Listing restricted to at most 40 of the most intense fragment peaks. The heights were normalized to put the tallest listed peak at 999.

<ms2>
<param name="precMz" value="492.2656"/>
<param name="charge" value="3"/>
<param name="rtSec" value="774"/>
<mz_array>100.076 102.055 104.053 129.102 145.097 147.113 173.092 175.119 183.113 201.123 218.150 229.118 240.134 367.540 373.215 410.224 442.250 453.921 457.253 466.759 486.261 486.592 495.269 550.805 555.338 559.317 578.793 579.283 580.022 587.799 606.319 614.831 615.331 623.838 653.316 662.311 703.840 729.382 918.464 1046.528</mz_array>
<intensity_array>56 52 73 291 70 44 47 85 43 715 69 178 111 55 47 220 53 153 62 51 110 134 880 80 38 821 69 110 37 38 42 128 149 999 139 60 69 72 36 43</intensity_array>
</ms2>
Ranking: {"DLEKGSVC(+71.04)LQRR": "70%"}
Neutral mass: 1473.775 Da
Ions assigned: y1 = 175.119, y7^2 = 466.759, y8^2 = 495.269, y9^2 = 559.317, y9^3 = 373.215, y10^2 = 623.838, y11^3 = 453.921, b2 = 229.118, b7 = 729.382, y3-NH3 = 442.250, y4-NH3 = 555.338, y9-NH3^2 = 550.805, y10-H2O^2 = 614.831, y10-NH3^2 = 615.331, a2 = 201.123, precursor-NH3^3 = 486.592, imm. E = 102.055

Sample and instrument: Sampled organism(s): Akkermansia muciniphila ATCC BAA-835. Experimental condition: strain: MucT (ATCC BAA-835); material: cells; medium: basal medium; treatment: vehicle control; time: 21 h. The enzyme used for digestion was trypsin. Instrument and fragmentation method: Orbitrap Exploris 480, HCD.